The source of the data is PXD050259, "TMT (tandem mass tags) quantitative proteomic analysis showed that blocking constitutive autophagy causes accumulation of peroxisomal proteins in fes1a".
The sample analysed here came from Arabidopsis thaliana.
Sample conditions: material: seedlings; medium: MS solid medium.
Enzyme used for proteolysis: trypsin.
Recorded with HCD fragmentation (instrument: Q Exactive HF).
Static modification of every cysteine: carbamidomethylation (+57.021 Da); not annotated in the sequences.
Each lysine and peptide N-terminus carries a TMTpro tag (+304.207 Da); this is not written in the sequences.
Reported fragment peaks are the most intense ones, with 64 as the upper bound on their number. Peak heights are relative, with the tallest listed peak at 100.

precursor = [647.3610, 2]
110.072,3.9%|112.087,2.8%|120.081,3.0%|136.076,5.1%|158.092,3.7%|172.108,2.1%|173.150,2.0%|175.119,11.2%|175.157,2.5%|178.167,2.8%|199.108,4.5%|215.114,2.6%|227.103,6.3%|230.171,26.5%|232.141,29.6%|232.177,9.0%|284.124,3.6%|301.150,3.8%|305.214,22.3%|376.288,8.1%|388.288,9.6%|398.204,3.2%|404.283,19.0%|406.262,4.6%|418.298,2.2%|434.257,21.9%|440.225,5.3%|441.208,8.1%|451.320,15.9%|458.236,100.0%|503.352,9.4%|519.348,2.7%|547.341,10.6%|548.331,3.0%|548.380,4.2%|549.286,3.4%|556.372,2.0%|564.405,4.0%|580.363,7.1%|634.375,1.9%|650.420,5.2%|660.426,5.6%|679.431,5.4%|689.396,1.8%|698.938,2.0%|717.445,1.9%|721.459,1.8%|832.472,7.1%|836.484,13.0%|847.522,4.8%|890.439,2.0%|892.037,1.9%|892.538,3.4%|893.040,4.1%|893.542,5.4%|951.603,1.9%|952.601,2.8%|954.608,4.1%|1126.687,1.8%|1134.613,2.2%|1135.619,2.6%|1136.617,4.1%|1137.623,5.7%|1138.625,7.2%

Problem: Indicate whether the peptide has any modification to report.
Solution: No, nothing to report.

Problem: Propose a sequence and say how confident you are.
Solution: {"VVFADPEGR": "firm"}

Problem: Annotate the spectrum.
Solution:
- 112.087: Imm-R-NH3
- 120.081: Imm-F
- 158.092: y1-NH3
- 175.119: y1
- 199.108: internal PE-CO
- 215.114: y2-NH3
- 227.103: internal PE
- 232.141: y2
- 284.124: internal ADP
- 305.214: tag ion
- 376.288: a1
- 404.283: b1
- 440.225: y4-H2O
- 441.208: y4-NH3
- 458.236: y4
- 503.352: b2
- 650.420: b3
- 721.459: b4
- 836.484: b5
- 890.439: y8

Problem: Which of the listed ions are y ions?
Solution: y1, y2, y4 and y8.

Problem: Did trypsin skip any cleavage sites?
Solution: None present.

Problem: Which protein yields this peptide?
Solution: RRM domain-containing protein (AXX17_At2g31980, A0A178W0G5), residues 226 to 234 (other genes whose proteins hold it: 1).

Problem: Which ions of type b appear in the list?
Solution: b1, b2, b3, b4 and b5.